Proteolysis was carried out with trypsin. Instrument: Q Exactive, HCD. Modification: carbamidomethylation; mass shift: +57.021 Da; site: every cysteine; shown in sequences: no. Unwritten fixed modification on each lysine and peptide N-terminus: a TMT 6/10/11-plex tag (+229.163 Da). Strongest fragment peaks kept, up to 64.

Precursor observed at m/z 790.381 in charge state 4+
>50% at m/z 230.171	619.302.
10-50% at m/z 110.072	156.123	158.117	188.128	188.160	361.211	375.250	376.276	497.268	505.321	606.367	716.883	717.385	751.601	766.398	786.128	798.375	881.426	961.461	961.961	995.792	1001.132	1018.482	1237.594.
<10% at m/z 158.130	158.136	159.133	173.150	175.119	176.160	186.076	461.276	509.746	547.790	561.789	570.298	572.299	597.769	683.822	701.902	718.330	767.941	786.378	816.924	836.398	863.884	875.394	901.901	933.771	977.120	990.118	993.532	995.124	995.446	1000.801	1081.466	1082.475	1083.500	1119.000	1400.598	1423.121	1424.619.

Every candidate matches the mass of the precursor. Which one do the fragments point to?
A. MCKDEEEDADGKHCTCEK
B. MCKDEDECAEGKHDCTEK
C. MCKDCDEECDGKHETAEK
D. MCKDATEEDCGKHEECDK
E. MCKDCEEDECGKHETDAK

Option B.

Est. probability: 0.99
Labelled peaks: {"immonium H": 110.072, "intact tag": 230.171, "b1": 361.211, "y1": 376.276, "b4^2": 497.268, "y2": 505.321, "y6^2": 509.746, "b5^2": 561.789, "y3": 606.367, "b6^2": 619.302, "b7^2": 683.822, "y8^2": 716.883, "y8^2 isotope": 717.385, "y4": 766.398, "parent-NH3^4": 786.128, "parent-NH3^4 isotope": 786.378, "b14^3": 798.375, "y10^2": 816.924, "b10^2": 863.884, "y5": 881.426, "y12^2": 961.461, "y12^2 isotope": 961.961, "b4": 993.532, "y6": 1018.482, "y14^2": 1083.500, "b6": 1237.594}